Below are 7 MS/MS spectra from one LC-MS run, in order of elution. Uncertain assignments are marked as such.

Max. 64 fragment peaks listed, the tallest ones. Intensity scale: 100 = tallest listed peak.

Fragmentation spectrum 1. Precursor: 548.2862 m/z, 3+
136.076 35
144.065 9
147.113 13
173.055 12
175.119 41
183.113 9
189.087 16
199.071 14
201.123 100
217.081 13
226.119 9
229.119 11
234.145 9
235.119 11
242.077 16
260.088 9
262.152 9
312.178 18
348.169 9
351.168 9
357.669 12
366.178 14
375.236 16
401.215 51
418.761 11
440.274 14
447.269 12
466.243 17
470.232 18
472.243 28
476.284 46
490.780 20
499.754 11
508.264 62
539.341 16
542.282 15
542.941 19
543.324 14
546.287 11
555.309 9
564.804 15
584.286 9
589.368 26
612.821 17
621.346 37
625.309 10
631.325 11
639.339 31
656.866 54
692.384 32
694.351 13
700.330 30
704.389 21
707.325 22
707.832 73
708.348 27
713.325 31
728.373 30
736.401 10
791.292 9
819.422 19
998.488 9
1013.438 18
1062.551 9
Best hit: DGSAALIPHRPSEHR
Probability: 0.99
Could also be: none
Bonds covered: 9 of 14
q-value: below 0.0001
Taxon: Mus musculus
What each peak is:
136.076 35 unknown
144.065 9 unknown
147.113 13 unknown
173.055 12 b2
175.119 41 y1
183.113 9 unknown
189.087 16 unknown
199.071 14 unknown
201.123 100 unknown
217.081 13 unknown
226.119 9 unknown
229.119 11 unknown
234.145 9 unknown
235.119 11 unknown
242.077 16 b3-H2O
260.088 9 b3
262.152 9 unknown
312.178 18 y2
348.169 9 unknown
351.168 9 unknown
357.669 12 unknown
366.178 14 unknown
375.236 16 unknown
401.215 51 unknown
418.761 11 unknown
440.274 14 unknown
447.269 12 unknown
466.243 17 unknown
470.232 18 unknown
472.243 28 unknown
476.284 46 unknown
490.780 20 unknown
499.754 11 y8-NH3++
508.264 62 y8++
539.341 16 unknown
542.282 15 p-H2O+++
542.941 19 unknown
543.324 14 unknown
546.287 11 unknown
555.309 9 unknown
564.804 15 y9++
584.286 9 unknown
589.368 26 unknown
612.821 17 unknown
621.346 37 y10++
625.309 10 y5
631.325 11 unknown
639.339 31 unknown
656.866 54 y11++
692.384 32 y12++
694.351 13 unknown
700.330 30 unknown
704.389 21 unknown
707.325 22 unknown
707.832 73 unknown
708.348 27 unknown
713.325 31 unknown
728.373 30 unknown
736.401 10 unknown
791.292 9 unknown
819.422 19 unknown
998.488 9 y8-NH3
1013.438 18 unknown
1062.551 9 unknown

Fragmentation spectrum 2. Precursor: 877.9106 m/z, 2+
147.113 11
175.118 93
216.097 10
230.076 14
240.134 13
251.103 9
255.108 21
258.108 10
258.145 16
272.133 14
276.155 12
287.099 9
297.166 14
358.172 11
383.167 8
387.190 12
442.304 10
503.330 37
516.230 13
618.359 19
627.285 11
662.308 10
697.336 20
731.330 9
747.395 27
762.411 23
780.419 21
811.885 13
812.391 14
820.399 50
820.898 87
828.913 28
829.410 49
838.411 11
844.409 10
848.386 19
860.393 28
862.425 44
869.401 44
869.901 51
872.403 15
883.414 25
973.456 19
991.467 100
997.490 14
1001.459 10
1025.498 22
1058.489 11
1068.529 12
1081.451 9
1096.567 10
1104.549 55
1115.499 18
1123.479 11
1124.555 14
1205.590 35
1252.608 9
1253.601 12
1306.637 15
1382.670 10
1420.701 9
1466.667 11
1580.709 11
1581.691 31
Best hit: DRQC[Carbamidomethyl]QALWGHAAADR
Probability: 0.98
Could also be: none
Bonds covered: 7 of 14
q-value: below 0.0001
Taxon: Mus musculus
What each peak is:
147.113 11 unknown
175.118 93 y1
216.097 10 unknown
230.076 14 unknown
240.134 13 unknown
251.103 9 unknown
255.108 21 b2-NH3
258.108 10 int(AAD)
258.145 16 unknown
272.133 14 b2
276.155 12 unknown
287.099 9 unknown
297.166 14 unknown
358.172 11 unknown
383.167 8 b3-NH3
387.190 12 unknown
442.304 10 unknown
503.330 37 unknown
516.230 13 unknown
618.359 19 unknown
627.285 11 unknown
662.308 10 b11++
697.336 20 y7
731.330 9 unknown
747.395 27 unknown
762.411 23 unknown
780.419 21 unknown
811.885 13 y14-NH3++
812.391 14 y14-NH3++ 13C
820.399 50 y14++
820.898 87 y14++ 13C
828.913 28 unknown
829.410 49 unknown
838.411 11 unknown
844.409 10 a7
848.386 19 unknown
860.393 28 unknown
862.425 44 unknown
869.401 44 p-NH3++
869.901 51 p-NH3++ 13C
872.403 15 b7
883.414 25 y8
973.456 19 unknown
991.467 100 unknown
997.490 14 unknown
1001.459 10 unknown
1025.498 22 unknown
1058.489 11 b8
1068.529 12 unknown
1081.451 9 unknown
1096.567 10 unknown
1104.549 55 unknown
1115.499 18 b9
1123.479 11 unknown
1124.555 14 unknown
1205.590 35 unknown
1252.608 9 unknown
1253.601 12 unknown
1306.637 15 unknown
1382.670 10 unknown
1420.701 9 unknown
1466.667 11 y13-NH3
1580.709 11 b14
1581.691 31 unknown

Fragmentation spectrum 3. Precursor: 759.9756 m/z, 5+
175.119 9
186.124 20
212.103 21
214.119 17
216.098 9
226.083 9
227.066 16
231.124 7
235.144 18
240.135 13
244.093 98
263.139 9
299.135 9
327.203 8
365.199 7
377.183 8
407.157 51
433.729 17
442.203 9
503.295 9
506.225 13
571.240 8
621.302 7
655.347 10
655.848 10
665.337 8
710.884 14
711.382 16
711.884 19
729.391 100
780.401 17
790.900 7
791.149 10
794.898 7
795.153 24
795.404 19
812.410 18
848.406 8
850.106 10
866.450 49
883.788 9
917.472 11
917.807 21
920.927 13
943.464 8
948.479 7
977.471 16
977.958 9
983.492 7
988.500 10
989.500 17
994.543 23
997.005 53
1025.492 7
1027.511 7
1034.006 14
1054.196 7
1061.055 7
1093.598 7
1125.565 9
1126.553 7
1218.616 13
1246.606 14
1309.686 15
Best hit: DQYVNPNSQTTLGQEKPSEQEISEVKHPETINR
Probability: 0.99
Could also be: none
Bonds covered: 18 of 32
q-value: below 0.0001
Taxon: Mus musculus
What each peak is:
175.119 9 y1
186.124 20 int(VN-CO)
212.103 21 int(NP)
214.119 17 int(VN)
216.098 9 a2
226.083 9 b2-H2O
227.066 16 b2-NH3
231.124 7 unknown
235.144 18 int(YV-CO)
240.135 13 unknown
244.093 98 b2
263.139 9 int(YV)
299.135 9 int(PNS)
327.203 8 unknown
365.199 7 y6++
377.183 8 int(YVN)
407.157 51 b3
433.729 17 y7++
442.203 9 unknown
503.295 9 y4
506.225 13 b4
571.240 8 int(PSEQE)
621.302 7 unknown
655.347 10 y11++
655.848 10 y11++ 13C
665.337 8 unknown
710.884 14 unknown
711.382 16 y6-H2O
711.884 19 y12++
729.391 100 y6
780.401 17 unknown
790.900 7 unknown
791.149 10 unknown
794.898 7 unknown
795.153 24 unknown
795.404 19 unknown
812.410 18 y21+++
848.406 8 unknown
850.106 10 y22+++
866.450 49 y7
883.788 9 y23+++
917.472 11 y24+++
917.807 21 y24+++ 13C
920.927 13 unknown
943.464 8 unknown
948.479 7 y16++
977.471 16 b26+++
977.958 9 unknown
983.492 7 unknown
988.500 10 y17-NH3++
989.500 17 unknown
994.543 23 y8
997.005 53 y17++
1025.492 7 unknown
1027.511 7 unknown
1034.006 14 unknown
1054.196 7 unknown
1061.055 7 y18++
1093.598 7 unknown
1125.565 9 y19++
1126.553 7 unknown
1218.616 13 unknown
1246.606 14 unknown
1309.686 15 y11

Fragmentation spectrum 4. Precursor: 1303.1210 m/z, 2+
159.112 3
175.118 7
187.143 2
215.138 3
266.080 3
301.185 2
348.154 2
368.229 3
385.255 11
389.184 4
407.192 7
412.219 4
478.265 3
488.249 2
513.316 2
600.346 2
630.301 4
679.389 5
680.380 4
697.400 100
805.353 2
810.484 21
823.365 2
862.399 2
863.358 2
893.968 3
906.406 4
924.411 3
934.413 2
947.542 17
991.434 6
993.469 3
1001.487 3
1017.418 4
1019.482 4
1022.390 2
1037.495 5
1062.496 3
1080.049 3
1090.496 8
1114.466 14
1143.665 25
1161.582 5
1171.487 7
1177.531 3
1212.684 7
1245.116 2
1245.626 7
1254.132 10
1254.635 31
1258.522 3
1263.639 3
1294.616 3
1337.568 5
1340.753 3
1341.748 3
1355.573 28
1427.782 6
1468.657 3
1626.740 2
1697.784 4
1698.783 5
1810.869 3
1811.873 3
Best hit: SVYGVTDETQSQS[Phospho]PVHIPSQPIR
Probability: 0.95
Could also be: none
Bonds covered: 9 of 22
Taxon: Mus musculus
What each peak is:
159.112 3 a2
175.118 7 y1
187.143 2 unknown
215.138 3 unknown
266.080 3 unknown
301.185 2 unknown
348.154 2 unknown
368.229 3 y3-NH3
385.255 11 y3
389.184 4 b4-H2O
407.192 7 b4
412.219 4 unknown
478.265 3 unknown
488.249 2 b5-H2O
513.316 2 y4
600.346 2 y5
630.301 4 unknown
679.389 5 y6-H2O
680.380 4 unknown
697.400 100 y6
805.353 2 unknown
810.484 21 y7
823.365 2 unknown
862.399 2 unknown
863.358 2 unknown
893.968 3 unknown
906.406 4 unknown
924.411 3 unknown
934.413 2 b9-H2O
947.542 17 y8
991.434 6 unknown
993.469 3 unknown
1001.487 3 unknown
1017.418 4 unknown
1019.482 4 unknown
1022.390 2 unknown
1037.495 5 unknown
1062.496 3 unknown
1080.049 3 unknown
1090.496 8 unknown
1114.466 14 unknown
1143.665 25 y10
1161.582 5 unknown
1171.487 7 unknown
1177.531 3 unknown
1212.684 7 y11-H3PO4
1245.116 2 unknown
1245.626 7 unknown
1254.132 10 p-H3PO4++
1254.635 31 unknown
1258.522 3 unknown
1263.639 3 unknown
1294.616 3 p-NH3++
1337.568 5 unknown
1340.753 3 y12-H3PO4
1341.748 3 y12-H3PO4 13C
1355.573 28 unknown
1427.782 6 y13-H3PO4
1468.657 3 unknown
1626.740 2 unknown
1697.784 4 b16-H3PO4
1698.783 5 b16-H3PO4 13C
1810.869 3 b17-H3PO4
1811.873 3 b17-H3PO4 13C

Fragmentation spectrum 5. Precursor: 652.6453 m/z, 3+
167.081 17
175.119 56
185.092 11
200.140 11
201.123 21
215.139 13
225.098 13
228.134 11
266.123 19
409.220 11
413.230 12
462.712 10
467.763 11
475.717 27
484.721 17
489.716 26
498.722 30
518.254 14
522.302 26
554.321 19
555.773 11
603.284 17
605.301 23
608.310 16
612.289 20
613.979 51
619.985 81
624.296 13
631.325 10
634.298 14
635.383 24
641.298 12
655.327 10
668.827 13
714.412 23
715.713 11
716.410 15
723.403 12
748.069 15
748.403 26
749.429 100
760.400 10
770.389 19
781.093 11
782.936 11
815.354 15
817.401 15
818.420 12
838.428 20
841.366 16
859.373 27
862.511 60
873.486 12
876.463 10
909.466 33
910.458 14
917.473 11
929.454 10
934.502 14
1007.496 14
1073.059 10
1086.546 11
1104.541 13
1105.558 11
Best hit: RDQATSMS[Phospho]HINLLFSR
Probability: 0.40
Could also be: RDQATS[Phospho]MSHINLLFSR (0.30); RDQAT[Phospho]SMSHINLLFSR (0.20)
Taxon: Mus musculus
What each peak is, taking the likeliest candidate:
167.081 17 unknown
175.119 56 y1
185.092 11 unknown
200.140 11 unknown
201.123 21 unknown
215.139 13 unknown
225.098 13 unknown
228.134 11 unknown
266.123 19 unknown
409.220 11 y3
413.230 12 unknown
462.712 10 unknown
467.763 11 unknown
475.717 27 unknown
484.721 17 unknown
489.716 26 unknown
498.722 30 b9-H3PO4++
518.254 14 unknown
522.302 26 y4
554.321 19 unknown
555.773 11 unknown
603.284 17 unknown
605.301 23 unknown
608.310 16 unknown
612.289 20 unknown
613.979 51 unknown
619.985 81 p-H3PO4+++
624.296 13 unknown
631.325 10 unknown
634.298 14 unknown
635.383 24 y5
641.298 12 b6-H2O
655.327 10 unknown
668.827 13 b12-H3PO4++
714.412 23 unknown
715.713 11 unknown
716.410 15 unknown
723.403 12 unknown
748.069 15 unknown
748.403 26 unknown
749.429 100 y6
760.400 10 unknown
770.389 19 unknown
781.093 11 unknown
782.936 11 unknown
815.354 15 unknown
817.401 15 unknown
818.420 12 unknown
838.428 20 unknown
841.366 16 unknown
859.373 27 b8-H3PO4
862.511 60 y7
873.486 12 unknown
876.463 10 unknown
909.466 33 unknown
910.458 14 unknown
917.473 11 unknown
929.454 10 unknown
934.502 14 unknown
1007.496 14 unknown
1073.059 10 unknown
1086.546 11 unknown
1104.541 13 unknown
1105.558 11 unknown

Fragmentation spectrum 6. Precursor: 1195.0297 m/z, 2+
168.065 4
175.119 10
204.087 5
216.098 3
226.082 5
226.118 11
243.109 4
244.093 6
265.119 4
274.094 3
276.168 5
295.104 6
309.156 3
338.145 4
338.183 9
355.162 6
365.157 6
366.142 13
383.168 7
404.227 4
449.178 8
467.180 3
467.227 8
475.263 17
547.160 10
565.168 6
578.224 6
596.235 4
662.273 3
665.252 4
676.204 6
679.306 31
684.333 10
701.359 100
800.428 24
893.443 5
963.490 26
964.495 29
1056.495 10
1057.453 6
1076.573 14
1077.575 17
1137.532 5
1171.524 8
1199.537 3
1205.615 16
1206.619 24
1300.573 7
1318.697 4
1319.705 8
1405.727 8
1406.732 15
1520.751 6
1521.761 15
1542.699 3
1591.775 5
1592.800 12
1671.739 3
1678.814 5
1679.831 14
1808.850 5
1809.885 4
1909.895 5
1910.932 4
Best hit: QNS[Phospho]ATESADSIEIYVPEAQTR
Probability: 0.65
Could also be: QNSAT[Phospho]ESADSIEIYVPEAQTR (0.30)
Taxon: Mus musculus
What each peak is, taking the likeliest candidate:
168.065 4 unknown
175.119 10 y1
204.087 5 unknown
216.098 3 unknown
226.082 5 b2-NH3
226.118 11 unknown
243.109 4 b2
244.093 6 unknown
265.119 4 unknown
274.094 3 unknown
276.168 5 y2
295.104 6 unknown
309.156 3 unknown
338.145 4 unknown
338.183 9 unknown
355.162 6 unknown
365.157 6 unknown
366.142 13 unknown
383.168 7 b4-H3PO4
404.227 4 y3
449.178 8 unknown
467.180 3 unknown
467.227 8 unknown
475.263 17 y4
547.160 10 unknown
565.168 6 b5-NH3
578.224 6 unknown
596.235 4 unknown
662.273 3 unknown
665.252 4 unknown
676.204 6 unknown
679.306 31 unknown
684.333 10 y6-NH3
701.359 100 y6
800.428 24 y7
893.443 5 unknown
963.490 26 y8
964.495 29 y8 13C
1056.495 10 unknown
1057.453 6 unknown
1076.573 14 y9
1077.575 17 y9 13C
1137.532 5 unknown
1171.524 8 unknown
1199.537 3 unknown
1205.615 16 y10
1206.619 24 unknown
1300.573 7 unknown
1318.697 4 y11
1319.705 8 unknown
1405.727 8 y12
1406.732 15 unknown
1520.751 6 y13
1521.761 15 unknown
1542.699 3 unknown
1591.775 5 y14
1592.800 12 unknown
1671.739 3 unknown
1678.814 5 y15
1679.831 14 unknown
1808.850 5 unknown
1809.885 4 unknown
1909.895 5 unknown
1910.932 4 unknown

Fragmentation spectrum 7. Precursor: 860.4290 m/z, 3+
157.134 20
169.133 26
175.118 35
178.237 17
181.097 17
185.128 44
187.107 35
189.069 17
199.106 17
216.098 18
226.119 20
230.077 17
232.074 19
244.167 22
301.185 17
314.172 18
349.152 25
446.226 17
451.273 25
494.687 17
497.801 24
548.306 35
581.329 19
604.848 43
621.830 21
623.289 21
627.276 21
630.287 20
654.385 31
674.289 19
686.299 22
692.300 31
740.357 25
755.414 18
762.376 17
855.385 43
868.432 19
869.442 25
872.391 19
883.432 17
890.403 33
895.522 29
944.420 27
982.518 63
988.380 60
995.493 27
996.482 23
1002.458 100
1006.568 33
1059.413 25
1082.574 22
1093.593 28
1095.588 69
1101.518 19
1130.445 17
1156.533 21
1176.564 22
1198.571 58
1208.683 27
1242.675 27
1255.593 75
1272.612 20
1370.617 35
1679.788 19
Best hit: LAEPVASSQVLIVAAAAPTSPDHS[Phospho]PA
Probability: 0.45
Could also be: LAEPVASSQVLIVAAAAPTS[Phospho]PDHSPA (0.40)
Taxon: Mus musculus
What each peak is, taking the likeliest candidate:
157.134 20 a2
169.133 26 unknown
175.118 35 unknown
178.237 17 unknown
181.097 17 unknown
185.128 44 b2
187.107 35 y2
189.069 17 unknown
199.106 17 unknown
216.098 18 unknown
226.119 20 unknown
230.077 17 unknown
232.074 19 unknown
244.167 22 unknown
301.185 17 unknown
314.172 18 b3
349.152 25 unknown
446.226 17 unknown
451.273 25 unknown
494.687 17 y9++
497.801 24 unknown
548.306 35 unknown
581.329 19 b6
604.848 43 unknown
621.830 21 unknown
623.289 21 unknown
627.276 21 unknown
630.287 20 unknown
654.385 31 unknown
674.289 19 unknown
686.299 22 y14++
692.300 31 y7-H3PO4
740.357 25 unknown
755.414 18 unknown
762.376 17 unknown
855.385 43 unknown
868.432 19 unknown
869.442 25 unknown
872.391 19 unknown
883.432 17 unknown
890.403 33 y9-H3PO4
895.522 29 unknown
944.420 27 unknown
982.518 63 b10
988.380 60 y9
995.493 27 unknown
996.482 23 unknown
1002.458 100 unknown
1006.568 33 unknown
1059.413 25 y10
1082.574 22 unknown
1093.593 28 unknown
1095.588 69 unknown
1101.518 19 unknown
1130.445 17 y11
1156.533 21 unknown
1176.564 22 unknown
1198.571 58 unknown
1208.683 27 b12
1242.675 27 unknown
1255.593 75 unknown
1272.612 20 unknown
1370.617 35 unknown
1679.788 19 unknown

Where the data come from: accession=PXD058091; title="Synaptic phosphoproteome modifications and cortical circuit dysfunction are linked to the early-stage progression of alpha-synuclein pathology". The sample was obtained from Mus musculus. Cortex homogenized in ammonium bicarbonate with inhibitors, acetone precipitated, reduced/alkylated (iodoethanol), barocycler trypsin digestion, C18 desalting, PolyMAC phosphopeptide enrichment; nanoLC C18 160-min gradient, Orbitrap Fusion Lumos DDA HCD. Enzyme: trypsin. The peptide ions were fragmented by HCD; the mass spectrometer was Orbitrap Fusion Lumos.